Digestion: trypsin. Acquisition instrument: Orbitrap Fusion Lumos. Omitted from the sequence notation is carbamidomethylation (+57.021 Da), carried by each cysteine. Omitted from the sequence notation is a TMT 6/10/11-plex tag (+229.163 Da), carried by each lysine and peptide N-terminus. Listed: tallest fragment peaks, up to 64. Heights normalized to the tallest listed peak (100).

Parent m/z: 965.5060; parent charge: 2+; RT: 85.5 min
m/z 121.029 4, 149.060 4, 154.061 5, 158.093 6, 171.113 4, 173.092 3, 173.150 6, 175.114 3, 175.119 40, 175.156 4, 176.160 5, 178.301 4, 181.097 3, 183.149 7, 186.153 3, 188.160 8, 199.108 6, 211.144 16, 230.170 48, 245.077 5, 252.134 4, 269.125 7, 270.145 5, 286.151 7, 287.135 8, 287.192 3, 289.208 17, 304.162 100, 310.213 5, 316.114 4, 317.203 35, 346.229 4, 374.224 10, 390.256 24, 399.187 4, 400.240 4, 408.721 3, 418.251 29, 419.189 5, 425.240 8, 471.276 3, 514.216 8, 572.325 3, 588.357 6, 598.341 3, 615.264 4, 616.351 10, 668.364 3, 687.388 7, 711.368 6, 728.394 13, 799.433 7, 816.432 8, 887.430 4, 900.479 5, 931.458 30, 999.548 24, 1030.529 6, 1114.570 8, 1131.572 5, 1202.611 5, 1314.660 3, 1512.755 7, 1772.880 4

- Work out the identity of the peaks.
  y1 +R at 175.119, y2 +E at 304.162, y3 +D at 419.189, y6 +PLV at 728.394, y7 +A at 799.433, y8 +T at 900.479, y9 +V at 999.548, y10 +D at 1114.570, y12 +AE at 1314.660, y14 +PT at 1512.755, b1 +S at 317.203, b2 +T at 418.251, b4 +PT at 616.351, b5 +A at 687.388, b6 +E at 816.432, b7 +D at 931.458, b8 +V at 1030.529, b9 +T at 1131.572, b10 +A at 1202.611, y1-NH3 at 158.093, y2-H2O at 286.151, y2-NH3 at 287.135, y6-NH3 at 711.368, b2-H2O at 400.240, b4-H2O at 598.341, a1 at 289.208, a2 at 390.256, a4 at 588.357, int TP-CO at 171.113, int TA at 173.092, int TP-H2O at 181.097, int PL-CO at 183.149, int TP at 199.108, int PL at 211.144, int ED at 245.077, int PTA-H2O at 252.134, int PTA at 270.145, int PLV at 310.213, int AED at 316.114, int PTAE at 399.187, int PLVD at 425.240, int PTAED at 514.216, whole tag at 230.170

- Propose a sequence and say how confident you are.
  STPTAEDVTAPLVDER [99%]

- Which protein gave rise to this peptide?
  Microtubule-associated protein tau (Mapt, P10637), residues 57 to 72.